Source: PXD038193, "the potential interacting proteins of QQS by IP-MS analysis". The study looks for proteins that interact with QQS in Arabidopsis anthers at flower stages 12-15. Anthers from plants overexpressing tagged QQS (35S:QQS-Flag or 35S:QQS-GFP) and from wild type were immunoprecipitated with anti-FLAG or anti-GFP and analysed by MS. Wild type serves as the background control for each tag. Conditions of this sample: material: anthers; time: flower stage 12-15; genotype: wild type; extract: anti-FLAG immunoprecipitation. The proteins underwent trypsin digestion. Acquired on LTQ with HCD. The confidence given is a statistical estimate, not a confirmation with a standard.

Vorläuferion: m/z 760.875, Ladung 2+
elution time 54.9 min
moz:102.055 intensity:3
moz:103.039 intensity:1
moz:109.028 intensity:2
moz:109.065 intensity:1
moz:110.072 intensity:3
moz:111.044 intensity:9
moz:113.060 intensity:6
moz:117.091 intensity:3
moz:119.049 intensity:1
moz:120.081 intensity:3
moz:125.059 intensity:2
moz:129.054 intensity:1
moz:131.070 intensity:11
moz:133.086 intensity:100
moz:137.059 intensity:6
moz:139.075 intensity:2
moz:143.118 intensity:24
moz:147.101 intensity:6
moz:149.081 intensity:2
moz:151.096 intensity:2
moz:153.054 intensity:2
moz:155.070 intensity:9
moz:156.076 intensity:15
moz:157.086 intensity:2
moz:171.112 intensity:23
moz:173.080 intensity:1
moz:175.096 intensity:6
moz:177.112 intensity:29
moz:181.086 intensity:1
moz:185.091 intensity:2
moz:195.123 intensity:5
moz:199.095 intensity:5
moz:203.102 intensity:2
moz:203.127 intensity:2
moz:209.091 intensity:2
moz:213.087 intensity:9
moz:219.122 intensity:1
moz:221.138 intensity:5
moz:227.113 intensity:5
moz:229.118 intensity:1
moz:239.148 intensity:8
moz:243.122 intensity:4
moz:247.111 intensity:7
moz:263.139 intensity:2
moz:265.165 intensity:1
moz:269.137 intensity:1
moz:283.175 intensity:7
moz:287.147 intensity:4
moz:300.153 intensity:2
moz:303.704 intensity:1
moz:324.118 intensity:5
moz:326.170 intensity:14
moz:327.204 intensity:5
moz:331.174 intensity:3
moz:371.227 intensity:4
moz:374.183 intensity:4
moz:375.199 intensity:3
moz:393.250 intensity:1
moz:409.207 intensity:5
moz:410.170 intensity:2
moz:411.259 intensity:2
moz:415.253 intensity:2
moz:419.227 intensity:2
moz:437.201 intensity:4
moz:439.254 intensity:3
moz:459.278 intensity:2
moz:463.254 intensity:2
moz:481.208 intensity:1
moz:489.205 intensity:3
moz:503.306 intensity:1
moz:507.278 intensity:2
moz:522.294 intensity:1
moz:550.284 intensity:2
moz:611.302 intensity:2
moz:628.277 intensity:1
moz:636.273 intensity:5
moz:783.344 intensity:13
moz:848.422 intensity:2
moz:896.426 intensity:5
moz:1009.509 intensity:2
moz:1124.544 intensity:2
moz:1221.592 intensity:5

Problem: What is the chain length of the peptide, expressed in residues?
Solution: It has 13 residues.

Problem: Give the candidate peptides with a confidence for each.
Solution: AVEPDLIFFDFAH
Chance of being right: 0.99

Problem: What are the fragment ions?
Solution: 102.06 (immonium E), 110.07 (immonium H), 120.08 (immonium F), 143.12 (a2+), 156.08 (y1+), 171.11 (b2+), 227.11 (y2+), 300.15 (b3+), 326.17 (int(VEP)), 374.18 (y3+), 410.17 (int(FFD)), 439.25 (int(PDLI)), 481.21 (int(FDFA)), 489.21 (y4+), 611.30 (y10++), 636.27 (y5+), 783.34 (y6+), 896.43 (y7+), 1009.51 (y8+), 1124.54 (y9+), 1221.59 (y10+)

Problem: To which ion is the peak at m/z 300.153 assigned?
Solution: The ion observed at m/z 300.153 is b3+. It represents the first 3 residues (AVE), charge 1+.

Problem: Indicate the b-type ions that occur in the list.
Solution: b2 and b3.

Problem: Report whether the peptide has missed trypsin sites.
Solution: Count: 0.

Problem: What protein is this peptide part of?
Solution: UDP-glycosyltransferase 79B2 (UGT79B2, Q9T080), residues 106 to 118; the same sequence is also encoded elsewhere (other genes: 7).